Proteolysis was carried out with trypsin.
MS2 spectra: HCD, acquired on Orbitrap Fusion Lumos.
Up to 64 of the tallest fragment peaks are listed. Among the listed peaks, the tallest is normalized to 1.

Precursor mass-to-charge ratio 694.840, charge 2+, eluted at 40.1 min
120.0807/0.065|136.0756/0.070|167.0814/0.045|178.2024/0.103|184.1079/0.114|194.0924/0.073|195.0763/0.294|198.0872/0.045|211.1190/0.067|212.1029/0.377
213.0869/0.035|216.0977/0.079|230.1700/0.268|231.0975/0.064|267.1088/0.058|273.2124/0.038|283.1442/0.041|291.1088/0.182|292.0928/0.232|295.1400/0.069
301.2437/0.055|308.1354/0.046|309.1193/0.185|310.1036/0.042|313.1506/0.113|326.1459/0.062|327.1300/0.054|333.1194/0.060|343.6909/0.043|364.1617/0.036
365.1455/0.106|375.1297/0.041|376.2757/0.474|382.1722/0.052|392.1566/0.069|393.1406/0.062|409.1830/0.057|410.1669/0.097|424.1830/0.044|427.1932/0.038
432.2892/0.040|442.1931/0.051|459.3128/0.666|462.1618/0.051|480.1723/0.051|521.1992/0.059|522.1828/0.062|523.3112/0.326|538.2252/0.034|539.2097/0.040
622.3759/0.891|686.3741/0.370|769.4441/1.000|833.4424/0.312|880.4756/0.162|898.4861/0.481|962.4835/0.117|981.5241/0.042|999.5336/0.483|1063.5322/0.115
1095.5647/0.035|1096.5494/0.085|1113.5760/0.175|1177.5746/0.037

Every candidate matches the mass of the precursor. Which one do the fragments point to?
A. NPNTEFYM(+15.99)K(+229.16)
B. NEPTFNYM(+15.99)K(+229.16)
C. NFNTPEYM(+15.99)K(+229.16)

A, sequence NPNTEFYM(+15.99)K(+229.16).

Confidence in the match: firm, 99%
Assigned peaks:
mz,ion
376.28,y1
523.31,y2
686.37,y3
833.44,y4
962.48,y5
1063.53,y6
1177.57,y7
212.10,b2
326.15,b3
427.19,b4
459.31,y2-64
622.38,y3-64
769.44,y4-64
898.49,y5-64
999.53,y6-64
1113.58,y7-64
194.09,b2-18
195.08,b2-17
308.14,b3-18
309.12,b3-17
409.18,b4-18
410.17,b4-17
538.23,b5-18
539.21,b5-17
184.11,a2
295.14,internal PNT-18
313.15,internal PNT
442.19,internal PNTE
120.08,Imm-F
136.08,Imm-Y
230.17,tag ion